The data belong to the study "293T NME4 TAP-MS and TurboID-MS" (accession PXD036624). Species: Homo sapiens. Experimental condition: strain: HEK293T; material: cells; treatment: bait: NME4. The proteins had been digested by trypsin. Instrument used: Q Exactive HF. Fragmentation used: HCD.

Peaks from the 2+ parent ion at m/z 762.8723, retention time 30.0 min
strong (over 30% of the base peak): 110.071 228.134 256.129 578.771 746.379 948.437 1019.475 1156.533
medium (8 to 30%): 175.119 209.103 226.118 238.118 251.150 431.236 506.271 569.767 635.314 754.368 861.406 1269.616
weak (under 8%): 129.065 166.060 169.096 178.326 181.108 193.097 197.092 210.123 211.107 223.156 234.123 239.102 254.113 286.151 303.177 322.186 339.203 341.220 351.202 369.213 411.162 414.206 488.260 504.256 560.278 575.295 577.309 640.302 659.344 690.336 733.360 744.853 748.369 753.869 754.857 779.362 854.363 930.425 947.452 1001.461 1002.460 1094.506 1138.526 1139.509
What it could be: {"(+42.01)-NVIHASDSVEGAQR": "50%"}
Fragment assignments:
- immonium H, 110.07
- a1, 129.07
- y1, 175.12
- internal-HA-CO, 181.11
- internal-HA, 209.10
- internal-IH-CO, 223.16
- a2, 228.13
- b2-H2O, 238.12
- b2-NH3, 239.10
- internal-IH, 251.15
- b2, 256.13
- y2-NH3, 286.15
- y2, 303.18
- internal-IHA, 322.19
- a3, 341.22
- b3-H2O, 351.20
- b3, 369.21
- internal-HASD, 411.16
- y4-NH3, 414.21
- y4, 431.24
- b4-H2O, 488.26
- b4, 506.27
- y5, 560.28
- y11-H2O++, 569.77
- b5, 577.31
- y11++, 578.77
- y12++, 635.31
- y6, 659.34
- y7, 746.38
- precursor-H2O++, 753.87
- precursor-H2O++ iso1, 754.37
- b7, 779.36
- y8, 861.41
- y9-H2O, 930.43
- b9-H2O, 947.45
- y9, 948.44
- y10-H2O, 1001.46
- y10-H2O iso1, 1002.46
- y10, 1019.48
- b10, 1094.51
- y11-H2O, 1138.53
- y11-NH3, 1139.51
- y11, 1156.53
- y12, 1269.62